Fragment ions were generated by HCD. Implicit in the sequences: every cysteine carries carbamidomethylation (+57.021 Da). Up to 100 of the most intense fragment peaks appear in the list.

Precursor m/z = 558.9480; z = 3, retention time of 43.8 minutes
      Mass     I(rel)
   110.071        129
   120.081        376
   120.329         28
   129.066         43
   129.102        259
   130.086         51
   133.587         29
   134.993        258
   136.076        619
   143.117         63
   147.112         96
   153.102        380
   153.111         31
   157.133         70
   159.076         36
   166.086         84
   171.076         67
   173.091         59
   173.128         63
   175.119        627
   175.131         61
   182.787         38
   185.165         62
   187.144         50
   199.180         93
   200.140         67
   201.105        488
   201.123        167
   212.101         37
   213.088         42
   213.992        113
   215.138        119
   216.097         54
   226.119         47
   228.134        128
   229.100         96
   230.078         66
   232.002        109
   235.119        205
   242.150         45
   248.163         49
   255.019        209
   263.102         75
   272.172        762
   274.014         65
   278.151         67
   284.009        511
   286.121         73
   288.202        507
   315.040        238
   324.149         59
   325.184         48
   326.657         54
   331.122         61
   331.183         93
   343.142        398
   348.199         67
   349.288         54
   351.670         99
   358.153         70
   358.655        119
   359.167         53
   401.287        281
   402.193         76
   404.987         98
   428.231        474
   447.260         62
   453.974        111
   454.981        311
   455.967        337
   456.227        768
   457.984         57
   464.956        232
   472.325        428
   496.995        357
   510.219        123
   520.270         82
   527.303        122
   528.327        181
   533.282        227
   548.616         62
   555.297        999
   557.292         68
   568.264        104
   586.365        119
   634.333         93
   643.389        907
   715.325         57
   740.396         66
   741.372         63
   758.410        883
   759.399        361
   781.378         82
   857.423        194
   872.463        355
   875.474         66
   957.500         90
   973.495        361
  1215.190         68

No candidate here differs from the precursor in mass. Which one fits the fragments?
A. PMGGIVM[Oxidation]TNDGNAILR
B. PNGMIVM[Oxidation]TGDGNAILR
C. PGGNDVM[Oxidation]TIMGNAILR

Answer: A

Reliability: 99%
Ions assigned: [(555.297, "b6"), (643.389, "y6"), (758.410, "y7"), (456.227, "b5"), (175.119, "y1"), (288.202, "y2"), (201.105, "a2"), (428.231, "a5"), (472.325, "y4"), (343.142, "b4"), (973.495, "y9"), (872.463, "y8"), (401.287, "y3"), (228.134, "int GGI"), (527.303, "a6"), (586.365, "y5"), (229.100, "b2"), (286.121, "b3"), (740.396, "y7-18"), (331.122, "int TND")]